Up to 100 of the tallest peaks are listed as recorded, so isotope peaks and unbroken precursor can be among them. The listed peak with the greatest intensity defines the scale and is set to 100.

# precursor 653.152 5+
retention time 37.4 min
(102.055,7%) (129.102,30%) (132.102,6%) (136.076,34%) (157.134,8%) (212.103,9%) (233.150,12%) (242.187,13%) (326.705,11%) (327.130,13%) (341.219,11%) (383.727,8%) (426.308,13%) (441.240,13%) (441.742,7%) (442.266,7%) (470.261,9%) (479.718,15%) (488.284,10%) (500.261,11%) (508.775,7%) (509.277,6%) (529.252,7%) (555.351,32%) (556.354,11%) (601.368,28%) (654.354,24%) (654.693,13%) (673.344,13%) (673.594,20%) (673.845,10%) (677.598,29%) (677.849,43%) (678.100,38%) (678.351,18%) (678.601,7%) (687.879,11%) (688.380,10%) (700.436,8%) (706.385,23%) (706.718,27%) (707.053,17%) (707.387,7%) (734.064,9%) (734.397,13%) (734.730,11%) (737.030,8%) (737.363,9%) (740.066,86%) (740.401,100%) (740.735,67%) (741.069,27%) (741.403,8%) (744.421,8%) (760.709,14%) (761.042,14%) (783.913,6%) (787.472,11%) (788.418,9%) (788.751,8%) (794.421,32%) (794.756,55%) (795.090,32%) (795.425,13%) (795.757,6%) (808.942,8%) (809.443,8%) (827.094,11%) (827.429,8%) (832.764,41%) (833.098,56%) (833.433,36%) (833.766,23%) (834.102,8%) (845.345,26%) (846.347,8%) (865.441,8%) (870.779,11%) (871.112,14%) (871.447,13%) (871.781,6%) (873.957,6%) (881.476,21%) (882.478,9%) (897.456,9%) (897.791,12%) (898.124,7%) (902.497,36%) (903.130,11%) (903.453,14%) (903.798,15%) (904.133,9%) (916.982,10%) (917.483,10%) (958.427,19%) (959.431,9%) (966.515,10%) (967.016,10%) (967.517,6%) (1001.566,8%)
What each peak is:
  740.401 y20^3+ 13C
  740.066 y20^3+
  740.735 y20^3+ 13C2
  833.098 y22^3+ 13C
  794.756 y21^3+ 13C
  832.764 y22^3+
  833.433 y22^3+ 13C2
  136.076 Imm-Y
  795.090 y21^3+ 13C2
  555.351 b5
  794.421 y21^3+
  706.718 y19^3+ 13C
  741.069 y20^3+ 13C3
  833.766 y22^3+ 13C3
  706.385 y19^3+
  881.476 b8
  707.053 y19^3+ 13C2
  871.112 y23^3+ 13C
  441.240 b8^2+
  327.130 internal-PND
  871.447 y23^3+ 13C2
  242.187 b2
  426.308 b4
  795.425 y21^3+ 13C3
  233.150 y2
  687.879 y12^2+
  556.354 b5 13C
  326.705 b6^2+
  903.130 y24^3+
  870.779 y23^3+
  916.982 y16^2+
  688.380 y12^2+ 13C
  967.016 y17^2+ 13C
  966.515 y17^2+
  917.483 y16^2+ 13C
  882.478 b8 13C
  808.942 y14^2+
  809.443 y14^2+ 13C
  744.421 y13^2+
  383.727 b7^2+
  707.387 y19^3+ 13C3
  102.055 Imm-E
  441.742 b8^2+ 13C
  442.266 internal-KAIE
  967.517 y17^2+ 13C2
  871.781 y23^3+ 13C3
  132.102 y1
Putative peptide: LKAIEPNDYTGKVSEEIEDIIKKGETQTL, probability 99%
Calculated monoisotopic mass: 3260.7028 Da
Bond coverage: 15 of 28
Protein: Gamma-glutamylcyclotransferase (GGCT, O75223)
Taxon: Homo sapiens
Measured neutral mass: 3260.724 Da

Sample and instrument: Source organism: Homo sapiens. Recorded for this sample: clinical group: histologically normal; time: fetal; material: ovary; extract: basic reversed-phase peptide fractionation; method: basic reversed-phase fractionation, LTQ Orbitrap Velos; fraction: 23. Ion dissociation was performed by HCD.